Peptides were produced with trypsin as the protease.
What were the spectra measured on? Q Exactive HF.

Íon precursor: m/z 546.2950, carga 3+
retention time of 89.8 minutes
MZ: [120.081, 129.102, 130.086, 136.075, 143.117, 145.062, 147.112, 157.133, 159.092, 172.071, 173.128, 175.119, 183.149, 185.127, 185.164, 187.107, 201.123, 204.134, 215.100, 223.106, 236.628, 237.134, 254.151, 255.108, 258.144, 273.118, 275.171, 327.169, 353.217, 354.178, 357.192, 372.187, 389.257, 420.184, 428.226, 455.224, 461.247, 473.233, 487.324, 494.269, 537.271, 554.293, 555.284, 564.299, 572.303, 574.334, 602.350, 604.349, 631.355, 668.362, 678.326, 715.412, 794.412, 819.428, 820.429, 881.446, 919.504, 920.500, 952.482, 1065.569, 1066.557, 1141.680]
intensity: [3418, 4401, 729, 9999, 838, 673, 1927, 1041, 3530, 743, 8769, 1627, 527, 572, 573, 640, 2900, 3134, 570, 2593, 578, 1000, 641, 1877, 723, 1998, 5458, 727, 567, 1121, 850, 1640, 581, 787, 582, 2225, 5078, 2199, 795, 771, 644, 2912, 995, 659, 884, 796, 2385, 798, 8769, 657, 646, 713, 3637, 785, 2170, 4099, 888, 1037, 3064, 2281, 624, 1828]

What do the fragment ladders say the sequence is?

Neutral mass 1635.863 Da (precursor m/z 546.2950, 3+).

y series (read from the C-terminus; start 19.018, water plus a proton):
y1 147.112: +128.094 = K
y2 204.134: +57.022 = G
y3 275.171: +71.037 = A
y4 461.247: +186.076 = W
y5 574.334: +113.087 = L/I
y6 631.355: +57.021 = G
y7 794.412: +163.057 = Y
y8 881.446: +87.034 = S
y9 952.482: +71.036 = A
y10 1065.569: +113.087 = L/I
Last y ion to whole peptide (MH+): 571.30 = a gap of unknown composition

Reading the b ions from the N-terminus, with a proton (1.007) as the start:
b2 201.123: +200.116 = tentatively L/I + S, or T + V, order unknown
b3 258.144: +57.021 = G
b4 372.187: +114.043 = N
b5 473.233: +101.046 = T
b6 572.303: +99.070 = V

Partial sequence: {200.116}GNTVLASYGLWAGK. I and L are not distinguished.

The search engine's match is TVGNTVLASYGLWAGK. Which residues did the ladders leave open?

The gap of 200.116 is TV, calculated 200.116.
Total: 1635.862 Da calculated, 1635.863 Da from the precursor.

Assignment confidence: very high
Fragment annotation: {"136.08": "immonium Y", "173.13": "a2", "631.36": "y6", "275.17": "y3", "461.25": "y4", "129.10": "y1-H2O", "881.45": "y8", "794.41": "y7", "159.09": "immonium W", "204.13": "y2", "952.48": "y9", "554.29": "b6-H2O", "201.12": "b2", "1065.57": "y10", "455.22": "b5-H2O", "473.23": "b5", "273.12": "GNT internal", "147.11": "y1", "255.11": "GNT-H2O internal", "372.19": "b4", "354.18": "b4-H2O", "157.13": "LA-CO internal", "572.30": "b6", "357.19": "GLW internal", "574.33": "y5", "172.07": "GN internal", "130.09": "y1-NH3", "258.14": "b3", "668.36": "b7-NH3", "187.11": "y2-NH3", "428.23": "GLWA internal", "185.13": "LA internal"}
Likely also present: SGLVHPLDVIDVLQK [z=3] - b2 145.06, y4 487.32, b5 494.27, y5 602.35, b8 819.43